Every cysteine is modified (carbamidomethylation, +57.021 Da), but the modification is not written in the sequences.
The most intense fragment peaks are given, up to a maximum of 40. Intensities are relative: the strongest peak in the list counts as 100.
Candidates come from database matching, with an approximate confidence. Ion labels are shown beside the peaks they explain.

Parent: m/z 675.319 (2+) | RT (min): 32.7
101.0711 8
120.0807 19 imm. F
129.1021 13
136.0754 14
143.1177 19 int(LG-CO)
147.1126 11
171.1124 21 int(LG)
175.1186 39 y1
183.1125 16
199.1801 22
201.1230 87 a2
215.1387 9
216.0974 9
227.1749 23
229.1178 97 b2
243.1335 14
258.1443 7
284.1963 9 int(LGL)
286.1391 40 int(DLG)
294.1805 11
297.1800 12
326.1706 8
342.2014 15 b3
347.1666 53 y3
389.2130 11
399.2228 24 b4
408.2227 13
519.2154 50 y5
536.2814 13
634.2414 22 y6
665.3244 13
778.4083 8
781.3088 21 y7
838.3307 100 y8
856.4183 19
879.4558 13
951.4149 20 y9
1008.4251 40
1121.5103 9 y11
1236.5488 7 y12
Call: LDLGLGFDGDGDR
Est. probability: 0.50
Alternatives: LDLGIGFDGDGDR 0.50
Neutral mass: 1348.623 Da
Apparently also in the isolation window: DLIETIEFNQK (2+), giving y1 147.1126, y3 389.2130, y4 536.2814, y5 665.3244, y6 778.4083, y7 879.4558

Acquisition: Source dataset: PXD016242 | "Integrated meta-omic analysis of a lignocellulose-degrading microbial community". Recorded for this sample: organism: SEM1b microbial consortium (Ruminiclostridium thermocellum, Coprothermobacter proteolyticus, Methanothermobacter thermautotrophicus and others); material: cells from culture; medium: spruce cellulose medium; time: 18 h. Protease used: trypsin. Measured on Q Exactive (HCD).